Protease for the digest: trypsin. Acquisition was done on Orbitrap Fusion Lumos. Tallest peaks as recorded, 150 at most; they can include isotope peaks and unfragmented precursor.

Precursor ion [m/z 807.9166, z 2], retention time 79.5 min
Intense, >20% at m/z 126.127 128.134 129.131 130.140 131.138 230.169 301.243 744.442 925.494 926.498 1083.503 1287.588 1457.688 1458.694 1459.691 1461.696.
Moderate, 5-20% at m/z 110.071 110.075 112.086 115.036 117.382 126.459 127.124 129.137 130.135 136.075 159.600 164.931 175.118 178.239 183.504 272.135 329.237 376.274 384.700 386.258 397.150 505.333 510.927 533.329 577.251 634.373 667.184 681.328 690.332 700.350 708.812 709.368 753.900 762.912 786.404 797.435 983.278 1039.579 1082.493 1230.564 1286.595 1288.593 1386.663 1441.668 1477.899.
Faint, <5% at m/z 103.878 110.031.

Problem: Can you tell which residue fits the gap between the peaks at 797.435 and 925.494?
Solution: Gap 128.059: glutamine (Q), residue mass 128.059.

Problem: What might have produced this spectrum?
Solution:
* [TMT6plex]-VGFTYQIAGC[Carbamidomethyl]NR [firm]

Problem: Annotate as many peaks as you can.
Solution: 112.086 immonium R-NH3 | 126.127 reporter ion | 127.124 reporter ion | 128.134 reporter ion | 129.131 reporter ion | 129.137 reporter ion | 130.135 reporter ion | 130.140 reporter ion | 131.138 reporter ion | 136.075 immonium Y | 175.118 y(1) | 230.169 tag ion | 272.135 y(2)-NH3 | 301.243 a(1) | 329.237 b(1) | 386.258 b(2) | 505.333 a(3) | 533.329 b(3) | 577.251 y(5) | 634.373 b(4) | 690.332 y(6) | 797.435 b(5) | 925.494 b(6) | 926.498 b(6) isotope | 1082.493 y(9) | 1286.595 y(11)

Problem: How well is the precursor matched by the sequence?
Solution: From the calculated m/z, 807.9166, an error of 0.0 ppm follows.

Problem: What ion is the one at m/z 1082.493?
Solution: m/z 1082.493 is due to y(9), that is, the last 9 residues (TYQIAGCNR), charge 1+.